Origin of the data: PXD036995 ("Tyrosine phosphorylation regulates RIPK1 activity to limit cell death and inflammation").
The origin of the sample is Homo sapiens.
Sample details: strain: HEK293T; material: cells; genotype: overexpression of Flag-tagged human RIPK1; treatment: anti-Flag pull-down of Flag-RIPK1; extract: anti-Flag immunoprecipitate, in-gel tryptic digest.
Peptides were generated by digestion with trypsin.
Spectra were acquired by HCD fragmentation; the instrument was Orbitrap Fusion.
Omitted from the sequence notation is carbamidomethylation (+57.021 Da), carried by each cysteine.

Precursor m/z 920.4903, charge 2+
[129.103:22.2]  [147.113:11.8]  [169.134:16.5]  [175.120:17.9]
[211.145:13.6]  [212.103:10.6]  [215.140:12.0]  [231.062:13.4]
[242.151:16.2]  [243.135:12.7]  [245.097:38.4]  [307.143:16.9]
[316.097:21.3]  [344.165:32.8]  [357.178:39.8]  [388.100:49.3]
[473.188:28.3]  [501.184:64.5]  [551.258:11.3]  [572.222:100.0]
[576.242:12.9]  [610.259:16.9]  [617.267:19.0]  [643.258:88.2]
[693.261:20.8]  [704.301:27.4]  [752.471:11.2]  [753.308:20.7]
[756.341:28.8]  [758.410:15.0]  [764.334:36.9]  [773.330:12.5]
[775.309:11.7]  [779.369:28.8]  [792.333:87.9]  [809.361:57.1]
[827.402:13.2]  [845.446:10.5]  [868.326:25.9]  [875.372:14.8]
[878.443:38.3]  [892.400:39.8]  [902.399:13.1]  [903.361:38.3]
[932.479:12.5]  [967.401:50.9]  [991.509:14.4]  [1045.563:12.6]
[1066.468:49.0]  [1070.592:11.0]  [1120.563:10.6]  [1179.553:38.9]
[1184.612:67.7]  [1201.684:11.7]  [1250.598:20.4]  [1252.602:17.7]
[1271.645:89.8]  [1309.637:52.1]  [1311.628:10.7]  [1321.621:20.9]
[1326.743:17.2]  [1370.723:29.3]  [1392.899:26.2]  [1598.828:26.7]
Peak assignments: 175.120 [y(1)], 1184.612 [y(9)], 1271.645 [y(10)], 1370.723 [y(11)], 1598.828 [y(13)], 242.151 [b(2)], 357.178 [b(3)]
Likeliest peptide: LQDLVSPVYSYLWTR (confidence 85%); other (confidence 15%)
Modifications: none
Chemical formula: C87H130N20O24
Intensity explained: 16%
Bond coverage: 6 of 14